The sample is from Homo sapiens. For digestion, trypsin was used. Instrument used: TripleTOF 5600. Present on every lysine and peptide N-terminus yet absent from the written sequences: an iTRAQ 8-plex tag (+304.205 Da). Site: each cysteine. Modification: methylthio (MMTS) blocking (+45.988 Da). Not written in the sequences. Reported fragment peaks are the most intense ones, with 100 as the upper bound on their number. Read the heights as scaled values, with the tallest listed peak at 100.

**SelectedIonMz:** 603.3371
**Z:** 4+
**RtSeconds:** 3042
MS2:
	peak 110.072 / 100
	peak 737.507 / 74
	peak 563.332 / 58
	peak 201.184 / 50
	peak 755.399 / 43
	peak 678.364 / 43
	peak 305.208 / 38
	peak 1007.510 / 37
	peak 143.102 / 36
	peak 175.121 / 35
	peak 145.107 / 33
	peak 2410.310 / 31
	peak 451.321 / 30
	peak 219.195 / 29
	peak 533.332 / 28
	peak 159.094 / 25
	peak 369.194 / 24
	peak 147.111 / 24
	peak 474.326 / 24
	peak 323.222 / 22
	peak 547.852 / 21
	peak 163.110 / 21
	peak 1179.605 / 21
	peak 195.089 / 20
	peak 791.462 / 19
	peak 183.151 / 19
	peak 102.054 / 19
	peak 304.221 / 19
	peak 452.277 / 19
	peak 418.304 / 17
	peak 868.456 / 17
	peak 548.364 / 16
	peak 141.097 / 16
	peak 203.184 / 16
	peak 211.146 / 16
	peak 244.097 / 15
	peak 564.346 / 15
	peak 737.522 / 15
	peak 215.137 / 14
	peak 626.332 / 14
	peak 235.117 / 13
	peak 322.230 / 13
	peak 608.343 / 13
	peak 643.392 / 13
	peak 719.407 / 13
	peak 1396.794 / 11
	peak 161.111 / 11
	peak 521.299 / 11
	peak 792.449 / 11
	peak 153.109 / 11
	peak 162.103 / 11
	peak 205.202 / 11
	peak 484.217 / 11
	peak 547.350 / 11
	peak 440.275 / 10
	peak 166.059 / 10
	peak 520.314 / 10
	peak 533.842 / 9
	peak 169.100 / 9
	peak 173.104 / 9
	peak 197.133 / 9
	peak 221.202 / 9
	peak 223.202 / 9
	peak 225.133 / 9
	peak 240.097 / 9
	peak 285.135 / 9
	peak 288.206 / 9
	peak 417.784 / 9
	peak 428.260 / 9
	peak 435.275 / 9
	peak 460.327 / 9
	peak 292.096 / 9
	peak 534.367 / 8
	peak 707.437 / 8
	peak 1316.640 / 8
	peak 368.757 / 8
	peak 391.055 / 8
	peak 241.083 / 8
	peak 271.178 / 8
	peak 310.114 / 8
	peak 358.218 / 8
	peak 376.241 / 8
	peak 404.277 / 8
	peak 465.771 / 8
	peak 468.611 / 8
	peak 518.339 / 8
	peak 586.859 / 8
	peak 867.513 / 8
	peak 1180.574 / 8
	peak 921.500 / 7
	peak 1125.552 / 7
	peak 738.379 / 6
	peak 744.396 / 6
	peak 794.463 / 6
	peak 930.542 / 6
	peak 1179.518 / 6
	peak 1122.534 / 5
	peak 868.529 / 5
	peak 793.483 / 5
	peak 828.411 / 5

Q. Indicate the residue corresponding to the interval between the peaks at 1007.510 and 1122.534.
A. Spacing 115.024 -> aspartate (D), residue mass 115.027.

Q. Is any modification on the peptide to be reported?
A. None.

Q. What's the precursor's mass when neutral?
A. (m/z − 1.00728) × 4 = 2409.319 Da.

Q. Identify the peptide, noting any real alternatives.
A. KPLFHGDSEIDQLFR [confident, 99%]

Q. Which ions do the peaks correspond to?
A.
  110.07 Imm-H
  737.51 b1
  563.33 y4
  678.36 y5
  305.21 intact tag
  1007.51 y8
  175.12 y1
  2410.31 precursor
  474.33 b3(2+)
  547.85 b4(2+)
  102.05 Imm-E
  417.78 b2(2+)
  435.28 y3
  1316.64 y11
  310.11 int(HGD)
  468.61 b7(3+)
  1122.53 y9
  828.41 y14-18(2+)

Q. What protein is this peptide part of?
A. Cyclin-dependent kinase 1 (CDK1, P06493), residues 201 to 215.

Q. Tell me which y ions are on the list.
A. y1, y3, y4, y5, y8, y9 and y11.

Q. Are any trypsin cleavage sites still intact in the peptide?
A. None.